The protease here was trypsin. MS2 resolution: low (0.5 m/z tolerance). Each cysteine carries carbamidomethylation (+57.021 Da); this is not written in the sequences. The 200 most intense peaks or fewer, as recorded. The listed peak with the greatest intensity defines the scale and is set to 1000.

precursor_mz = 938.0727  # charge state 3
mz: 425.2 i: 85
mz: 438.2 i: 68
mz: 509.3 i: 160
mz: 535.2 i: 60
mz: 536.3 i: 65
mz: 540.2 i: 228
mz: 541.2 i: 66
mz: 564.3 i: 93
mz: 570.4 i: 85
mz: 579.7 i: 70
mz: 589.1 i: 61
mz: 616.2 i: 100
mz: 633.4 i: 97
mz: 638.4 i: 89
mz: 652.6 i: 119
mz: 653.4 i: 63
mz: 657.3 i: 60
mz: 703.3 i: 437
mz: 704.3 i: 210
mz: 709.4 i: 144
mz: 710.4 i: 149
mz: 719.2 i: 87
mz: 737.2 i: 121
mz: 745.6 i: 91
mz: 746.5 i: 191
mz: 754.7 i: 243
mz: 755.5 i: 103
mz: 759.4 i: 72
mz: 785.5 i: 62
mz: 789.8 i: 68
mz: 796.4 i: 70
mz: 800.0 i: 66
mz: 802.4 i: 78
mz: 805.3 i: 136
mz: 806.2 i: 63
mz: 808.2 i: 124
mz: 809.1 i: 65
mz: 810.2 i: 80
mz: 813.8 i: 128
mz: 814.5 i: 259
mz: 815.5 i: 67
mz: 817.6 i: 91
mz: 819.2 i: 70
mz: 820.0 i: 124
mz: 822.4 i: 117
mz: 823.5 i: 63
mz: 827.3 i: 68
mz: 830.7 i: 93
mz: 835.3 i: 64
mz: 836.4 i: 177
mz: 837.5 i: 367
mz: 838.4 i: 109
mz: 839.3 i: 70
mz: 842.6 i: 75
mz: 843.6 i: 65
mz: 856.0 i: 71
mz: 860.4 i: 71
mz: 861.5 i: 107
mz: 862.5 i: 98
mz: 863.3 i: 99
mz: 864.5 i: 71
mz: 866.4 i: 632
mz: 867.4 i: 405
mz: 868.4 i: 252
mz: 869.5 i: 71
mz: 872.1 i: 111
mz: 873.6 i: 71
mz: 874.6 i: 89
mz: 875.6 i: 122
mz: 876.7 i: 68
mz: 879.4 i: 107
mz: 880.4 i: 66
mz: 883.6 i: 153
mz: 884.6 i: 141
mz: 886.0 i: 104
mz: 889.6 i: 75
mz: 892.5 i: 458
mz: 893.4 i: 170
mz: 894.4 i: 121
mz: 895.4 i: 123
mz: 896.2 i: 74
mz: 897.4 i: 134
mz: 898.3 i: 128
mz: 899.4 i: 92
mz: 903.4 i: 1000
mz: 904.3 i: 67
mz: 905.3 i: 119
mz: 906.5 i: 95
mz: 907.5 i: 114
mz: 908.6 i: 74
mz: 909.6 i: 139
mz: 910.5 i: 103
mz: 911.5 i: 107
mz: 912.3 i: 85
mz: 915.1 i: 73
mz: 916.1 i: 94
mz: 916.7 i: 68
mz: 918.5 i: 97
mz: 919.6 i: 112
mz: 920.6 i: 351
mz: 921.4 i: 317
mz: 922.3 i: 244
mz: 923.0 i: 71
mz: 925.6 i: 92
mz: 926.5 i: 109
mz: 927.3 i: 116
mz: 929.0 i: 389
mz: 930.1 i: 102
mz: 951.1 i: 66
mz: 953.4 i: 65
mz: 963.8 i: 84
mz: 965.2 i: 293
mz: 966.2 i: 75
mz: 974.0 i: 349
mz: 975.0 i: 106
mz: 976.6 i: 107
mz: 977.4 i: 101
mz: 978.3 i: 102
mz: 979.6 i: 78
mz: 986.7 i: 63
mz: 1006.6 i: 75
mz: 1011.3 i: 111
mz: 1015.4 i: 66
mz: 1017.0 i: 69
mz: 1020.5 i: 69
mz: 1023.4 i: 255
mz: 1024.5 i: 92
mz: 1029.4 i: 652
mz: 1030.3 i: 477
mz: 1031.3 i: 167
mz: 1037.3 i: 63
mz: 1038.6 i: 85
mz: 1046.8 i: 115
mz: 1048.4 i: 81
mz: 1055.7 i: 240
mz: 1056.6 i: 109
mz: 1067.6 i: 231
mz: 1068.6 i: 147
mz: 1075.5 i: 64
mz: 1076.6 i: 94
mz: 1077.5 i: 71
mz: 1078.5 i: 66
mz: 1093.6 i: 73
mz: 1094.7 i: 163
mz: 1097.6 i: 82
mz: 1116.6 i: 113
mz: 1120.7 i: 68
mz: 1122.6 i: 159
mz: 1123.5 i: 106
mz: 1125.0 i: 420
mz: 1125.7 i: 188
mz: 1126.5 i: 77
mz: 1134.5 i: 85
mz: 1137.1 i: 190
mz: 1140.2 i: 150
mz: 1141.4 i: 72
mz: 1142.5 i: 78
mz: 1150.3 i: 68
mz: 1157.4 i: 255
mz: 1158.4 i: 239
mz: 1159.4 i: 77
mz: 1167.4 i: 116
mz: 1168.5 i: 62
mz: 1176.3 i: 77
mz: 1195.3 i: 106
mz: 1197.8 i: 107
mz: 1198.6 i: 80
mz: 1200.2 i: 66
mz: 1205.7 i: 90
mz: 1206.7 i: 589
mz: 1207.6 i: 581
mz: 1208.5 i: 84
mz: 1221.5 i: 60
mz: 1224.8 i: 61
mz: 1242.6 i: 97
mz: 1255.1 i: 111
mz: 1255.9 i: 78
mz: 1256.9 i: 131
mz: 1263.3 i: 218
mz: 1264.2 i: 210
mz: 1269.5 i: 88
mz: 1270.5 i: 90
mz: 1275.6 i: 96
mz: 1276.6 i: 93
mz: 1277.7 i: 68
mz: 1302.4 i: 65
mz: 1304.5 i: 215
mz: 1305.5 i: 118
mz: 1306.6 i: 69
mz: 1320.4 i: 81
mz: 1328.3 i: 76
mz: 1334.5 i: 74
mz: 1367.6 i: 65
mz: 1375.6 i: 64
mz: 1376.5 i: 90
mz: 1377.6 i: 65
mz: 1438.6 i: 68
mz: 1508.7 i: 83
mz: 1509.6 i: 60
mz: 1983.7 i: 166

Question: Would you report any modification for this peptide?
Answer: No, none.

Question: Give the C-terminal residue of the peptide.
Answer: R, that is, arginine.

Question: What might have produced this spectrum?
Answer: TGEIYDNEGDKSQAFQYYYDSYR
Conf.: 99%

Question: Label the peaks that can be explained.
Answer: 1029.4 y7 | 866.4 y6 | 1206.7 y19++ | 1030.3 y7 isotope | 892.5 b16++ | 703.3 y5 | 1125.0 y18++ | 867.4 y6 isotope | 974.0 b17++ | 1157.4 y8 | 1055.7 b18++ | 1067.6 y17++ | 540.2 y4 | 1263.3 y20++ | 1304.5 y9 | 704.3 y5 isotope | 1137.1 b19++ | 905.3 b8-NH3 | 1305.5 y9 isotope | 564.3 b5 | 719.2 b13++ | 425.2 y3 | 1508.7 b14 | 541.2 y4 isotope | 1375.6 y10 | 1509.6 b14 isotope

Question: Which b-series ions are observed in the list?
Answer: b5, b13, b14, b16, b17, b18 and b19.